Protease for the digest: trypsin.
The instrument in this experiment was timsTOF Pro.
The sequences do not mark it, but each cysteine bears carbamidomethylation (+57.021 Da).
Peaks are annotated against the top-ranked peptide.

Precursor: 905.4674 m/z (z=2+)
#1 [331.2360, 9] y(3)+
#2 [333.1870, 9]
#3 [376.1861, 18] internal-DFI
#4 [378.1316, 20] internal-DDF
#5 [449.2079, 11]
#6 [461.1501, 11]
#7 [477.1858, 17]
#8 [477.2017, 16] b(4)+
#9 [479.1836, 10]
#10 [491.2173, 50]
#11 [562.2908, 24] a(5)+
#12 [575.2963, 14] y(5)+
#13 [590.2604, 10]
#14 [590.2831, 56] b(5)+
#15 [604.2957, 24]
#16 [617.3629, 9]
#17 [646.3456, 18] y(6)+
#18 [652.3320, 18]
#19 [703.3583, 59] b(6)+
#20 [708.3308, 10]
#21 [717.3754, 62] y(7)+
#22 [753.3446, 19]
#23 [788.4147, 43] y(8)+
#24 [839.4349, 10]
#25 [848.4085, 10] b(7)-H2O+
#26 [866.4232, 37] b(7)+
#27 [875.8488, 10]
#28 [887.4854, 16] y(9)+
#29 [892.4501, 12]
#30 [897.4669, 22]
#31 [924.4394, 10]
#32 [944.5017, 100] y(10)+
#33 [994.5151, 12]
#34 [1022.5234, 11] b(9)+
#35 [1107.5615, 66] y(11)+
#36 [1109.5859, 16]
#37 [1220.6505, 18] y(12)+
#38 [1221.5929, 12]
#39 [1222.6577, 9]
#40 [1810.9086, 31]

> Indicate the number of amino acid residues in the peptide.
A total of 17 residues.

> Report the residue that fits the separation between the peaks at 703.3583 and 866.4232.
Gap 163.0649: tyrosine (Y), residue mass 163.0633.

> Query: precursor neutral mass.
1808.920 Da, where the mass equals 2 times (m/z − 1.00728).

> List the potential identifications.
VDDFILYGVAAADEAIK
Estimated confidence: firm, 99%

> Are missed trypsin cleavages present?
Zero.